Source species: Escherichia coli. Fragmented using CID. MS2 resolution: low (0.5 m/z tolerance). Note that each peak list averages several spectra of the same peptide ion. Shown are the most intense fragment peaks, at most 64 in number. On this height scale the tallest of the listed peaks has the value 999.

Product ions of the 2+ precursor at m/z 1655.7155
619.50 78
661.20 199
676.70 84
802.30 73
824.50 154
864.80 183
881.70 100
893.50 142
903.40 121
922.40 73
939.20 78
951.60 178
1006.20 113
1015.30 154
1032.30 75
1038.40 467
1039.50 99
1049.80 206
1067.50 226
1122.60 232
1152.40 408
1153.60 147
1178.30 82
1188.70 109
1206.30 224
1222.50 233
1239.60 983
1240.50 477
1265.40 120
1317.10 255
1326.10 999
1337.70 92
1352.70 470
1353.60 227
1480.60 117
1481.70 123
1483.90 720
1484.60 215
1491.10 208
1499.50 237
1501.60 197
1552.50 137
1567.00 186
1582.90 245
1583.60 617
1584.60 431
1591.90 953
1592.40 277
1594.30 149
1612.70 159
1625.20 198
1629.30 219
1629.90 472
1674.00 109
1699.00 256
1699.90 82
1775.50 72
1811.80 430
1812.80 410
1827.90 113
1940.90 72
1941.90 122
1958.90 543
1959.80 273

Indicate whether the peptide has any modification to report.
Yes; carbamidomethylation on C4.

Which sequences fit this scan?
1) AGWC(+57.02)ADYNEPTSFLNTMLSNSSMNTAHYK (confidence 0.99)

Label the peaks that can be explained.
619.50 [y_5] | 661.20 [b_6] | 824.50 [b_7] | 951.60 [y_8] | 1038.40 [y_9] | 1067.50 [b_9] | 1122.60 [y_20²⁺] | 1152.40 [y_10] | 1153.60 [y_10 isotope] | 1178.30 [y_21-H2O²⁺] | 1222.50 [y_11-NH3] | 1239.60 [y_11] | 1240.50 [y_11 isotope] | 1265.40 [b_11] | 1352.70 [y_12 or b_12] | 1481.70 [b_13-H2O] | 1483.90 [y_13] | 1499.50 [b_13] | 1582.90 [b_28²⁺ or y_27-H2O²⁺] | 1591.90 [y_27²⁺] | 1612.70 [b_14] | 1699.00 [y_15] | 1699.90 [y_15 isotope] | 1811.80 [y_16] | 1812.80 [y_16 isotope] | 1827.90 [b_16] | 1941.90 [b_17-NH3 or y_17-NH3] | 1958.90 [y_17 or b_17]

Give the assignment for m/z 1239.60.
That peak, m/z 1239.60, is y_11: the last 11 residues (SNSSMNTAHYK), charge 1+.